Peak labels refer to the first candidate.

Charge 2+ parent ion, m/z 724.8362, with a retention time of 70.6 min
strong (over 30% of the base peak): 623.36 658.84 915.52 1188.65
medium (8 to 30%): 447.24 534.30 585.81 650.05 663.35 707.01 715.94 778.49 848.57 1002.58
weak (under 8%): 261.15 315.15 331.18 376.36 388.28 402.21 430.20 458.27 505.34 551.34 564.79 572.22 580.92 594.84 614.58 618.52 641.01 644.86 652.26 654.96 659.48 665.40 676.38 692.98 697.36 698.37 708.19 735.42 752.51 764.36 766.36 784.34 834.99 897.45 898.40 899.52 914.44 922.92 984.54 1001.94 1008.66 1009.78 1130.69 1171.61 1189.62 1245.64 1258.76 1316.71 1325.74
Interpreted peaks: 261.15 -> y3 +GAN | 447.24 -> y4 +W | 534.30 -> y5 +S | 697.36 -> y6 +Y | 784.34 -> y7 +S | 551.34 -> b3 +[+229.1629]-SAY | 665.40 -> b4 +N | 752.51 -> b5 +S | 915.52 -> b6 +Y | 1002.58 -> b7 +S | 1188.65 -> b8 +W | 1245.64 -> b9 +G | 1316.71 -> b10 +A | 430.20 -> y4-NH3 | 735.42 -> b5-NH3 | 897.45 -> b6-H2O | 984.54 -> b7-H2O | 715.94 -> precursor-H2O 2+ | 1189.62 -> b8 13C
What it could be:
1) [+229.1629]-SAYNSYSWGAN - confident, 99%
PTMs: a TMT 6/10/11-plex tag on the N-terminus | Formula: C62[13C]4H90N15[15N]O21 | Calculated monoisotopic mass: 1447.6571 Da | Precursor error: +0.5 ppm | Intensity explained: 38% | Backbone bonds with an ion: 8 of 10 | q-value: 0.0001 | Source protein: Ubiquitin-associated protein 2-like (UBAP2L, Q14157) | Location: 1077-1087 | Residues the ladder does not order: S1-Y3

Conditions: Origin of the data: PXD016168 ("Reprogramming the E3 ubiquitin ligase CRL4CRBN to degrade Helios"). Sample from Homo sapiens. Conditions of this sample: run type: fraction series; strain: Jurkat; material: cells; health: T-cell acute lymphoblastic leukemia cell line; time: 4 hours; tmt channels: vehicle (DMSO) x3, ALV1 1 µM, ALV2 1 µM; fraction: 10. Protein digestion was performed with trypsin. Instrument: Orbitrap Fusion Lumos, CID. Fragment m/z values are accurate only to about 0.5.